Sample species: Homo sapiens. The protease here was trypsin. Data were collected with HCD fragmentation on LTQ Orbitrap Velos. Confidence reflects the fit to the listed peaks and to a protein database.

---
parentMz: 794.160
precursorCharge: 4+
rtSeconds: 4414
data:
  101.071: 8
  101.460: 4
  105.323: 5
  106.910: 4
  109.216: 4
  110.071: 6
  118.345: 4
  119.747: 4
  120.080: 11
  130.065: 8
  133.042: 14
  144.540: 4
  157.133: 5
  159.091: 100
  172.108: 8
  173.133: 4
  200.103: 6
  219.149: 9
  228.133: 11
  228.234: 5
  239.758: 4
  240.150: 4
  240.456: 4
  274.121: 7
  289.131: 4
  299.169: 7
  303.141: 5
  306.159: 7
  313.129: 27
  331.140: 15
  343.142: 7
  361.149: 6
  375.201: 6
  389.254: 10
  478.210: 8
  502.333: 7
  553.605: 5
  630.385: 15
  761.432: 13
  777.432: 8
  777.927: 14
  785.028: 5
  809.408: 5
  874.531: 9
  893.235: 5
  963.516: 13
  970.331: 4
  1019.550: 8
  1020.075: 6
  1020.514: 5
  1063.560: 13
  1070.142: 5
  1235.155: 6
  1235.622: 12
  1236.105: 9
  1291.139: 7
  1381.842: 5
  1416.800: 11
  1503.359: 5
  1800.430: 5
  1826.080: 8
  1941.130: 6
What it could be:
* GSWFVQALC[+57.0215]SILEEHGKDLEIMQILTR, 90%
Elemental formula: C141H225N37O42S2
Explained intensity: 58%
Bond coverage: 11 of 26
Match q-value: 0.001
Protein's organism: Homo sapiens
Order taken from the database: G1-W3, V5-Q6, A7-S10, I11-E14, G16-E20, L25-R27
Matched peaks:
m/z 389.254: y3
m/z 502.333: y4
m/z 630.385: y5
m/z 761.432: y6
m/z 874.531: y7
m/z 1416.800: y12
m/z 777.432: y13^2
m/z 1019.550: y17^2
m/z 1235.155: y21^2
m/z 331.140: b3
m/z 478.210: b4
m/z 313.129: b3-H2O
m/z 303.141: a3
m/z 172.108: internal QA-CO
m/z 200.103: internal QA
m/z 228.133: internal VQ
m/z 274.121: internal SW
m/z 101.071: imm(Q)
m/z 110.071: imm(H)
m/z 120.080: imm(F)
m/z 133.042: imm(C(cam))
m/z 159.091: imm(W)
m/z 777.927: y13^2 isotope